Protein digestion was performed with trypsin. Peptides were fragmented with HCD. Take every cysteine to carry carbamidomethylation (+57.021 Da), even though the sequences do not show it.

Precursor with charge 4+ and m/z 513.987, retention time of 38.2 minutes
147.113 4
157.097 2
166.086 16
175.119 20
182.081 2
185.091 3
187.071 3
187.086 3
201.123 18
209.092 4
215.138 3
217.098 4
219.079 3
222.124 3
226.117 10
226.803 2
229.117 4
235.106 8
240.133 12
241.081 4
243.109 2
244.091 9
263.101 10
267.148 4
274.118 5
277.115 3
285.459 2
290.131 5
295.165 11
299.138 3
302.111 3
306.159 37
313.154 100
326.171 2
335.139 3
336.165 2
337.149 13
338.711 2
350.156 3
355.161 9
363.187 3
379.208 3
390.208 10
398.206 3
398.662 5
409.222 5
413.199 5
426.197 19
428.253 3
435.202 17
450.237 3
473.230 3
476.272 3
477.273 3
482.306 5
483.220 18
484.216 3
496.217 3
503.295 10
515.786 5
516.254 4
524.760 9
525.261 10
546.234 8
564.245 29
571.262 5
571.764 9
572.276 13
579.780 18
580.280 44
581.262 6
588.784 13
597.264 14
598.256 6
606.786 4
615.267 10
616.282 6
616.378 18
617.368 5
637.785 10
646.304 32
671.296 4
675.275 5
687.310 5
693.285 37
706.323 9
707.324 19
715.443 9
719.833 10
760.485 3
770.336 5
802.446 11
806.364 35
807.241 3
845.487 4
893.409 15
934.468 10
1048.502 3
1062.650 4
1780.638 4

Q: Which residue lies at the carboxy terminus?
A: R = arginine.

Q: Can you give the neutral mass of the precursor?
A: Applying (m/z − 1.00728) × 4 yields 2051.919 Da.

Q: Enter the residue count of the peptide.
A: It contains 17 residues.

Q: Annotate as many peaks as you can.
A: 175.119: y1 +R, 306.159: y2 +M, 435.202: y3 +E, 564.245: y4 +E, 693.285: y5 +E, 806.364: y6 +L, 934.468: y7 +K, 1048.502: y8 +N, 524.760: y8 2+, 588.784: y9 2+ +Q, 646.304: y10 2+ +D, 719.833: y11 2+ +F, 187.086: b3 2+ +EKD, 615.267: b6 +AGN, 546.234: y4-H2O, 274.118: y4-NH3 2+, 675.275: y5-H2O, 516.254: y8-NH3 2+, 579.780: y9-H2O 2+, 580.280: y9-NH3 2+, 637.785: y10-NH3 2+, 240.133: b2-H2O, 355.161: b3-H2O, 426.197: b4-H2O, 483.220: b5-H2O, 597.264: b6-H2O, 598.256: b6-NH3, 299.138: b6-H2O 2+, 187.071: internal DA, 235.106: internal FD-CO, 243.109: internal QN, 244.091: internal DQ, 263.101: internal FD, 525.261: y8 2+ M+1

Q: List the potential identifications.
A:
1) EKDAGNFDQNKLEEEMR - confident, 99%